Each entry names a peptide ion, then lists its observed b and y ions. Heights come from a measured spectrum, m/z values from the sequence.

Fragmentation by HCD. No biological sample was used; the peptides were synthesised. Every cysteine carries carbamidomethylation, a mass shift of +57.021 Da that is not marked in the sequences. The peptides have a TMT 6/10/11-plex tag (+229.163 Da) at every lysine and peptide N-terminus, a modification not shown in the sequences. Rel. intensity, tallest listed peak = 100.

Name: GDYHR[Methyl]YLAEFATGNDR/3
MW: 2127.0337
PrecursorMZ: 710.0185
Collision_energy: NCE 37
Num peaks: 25
175.119 100 y1
287.192 5 b1
290.146 5 y2
351.674 7 b4++
402.219 70 b2
436.732 8 b5++
461.210 8 y4
562.258 8 y5
565.282 50 b3
574.806 9 b7++
610.325 13 b8++
633.295 14 y6
674.846 44 b9++
702.341 20 b4
748.380 29 b10++
780.363 24 y7
783.899 27 b11++
834.423 7 b12++
863.918 39 y14++
909.406 17 y8
919.955 5 b14++
977.468 28 b15++
980.443 32 y9
1093.527 20 y10
1256.591 23 y11

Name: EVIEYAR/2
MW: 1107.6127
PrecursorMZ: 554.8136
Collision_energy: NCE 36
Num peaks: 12
175.119 65 y1
246.156 5 y2
359.213 32 b1
409.219 38 y3
458.281 37 b2
538.262 8 y4
571.365 41 b3
651.346 14 y5
700.408 100 b4
750.414 30 y6
863.471 37 b5
934.508 18 b6

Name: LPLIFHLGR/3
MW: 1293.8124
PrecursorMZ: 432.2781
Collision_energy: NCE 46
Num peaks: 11
175.119 18 y1
232.140 12 y2
241.645 7 y4++
343.254 100 b1
345.224 22 y3
440.307 23 b2
482.283 11 y4
553.391 26 b3
629.352 7 y5
666.475 3 b4
742.436 2 y6

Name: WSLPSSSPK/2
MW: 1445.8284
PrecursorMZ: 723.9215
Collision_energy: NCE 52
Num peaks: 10
376.276 36 y1
416.250 100 b1
473.328 69 y2
503.282 86 b2
560.361 8 y3
616.366 15 b3
647.393 5 y4
734.425 5 y5
800.450 2 b5
831.477 6 y6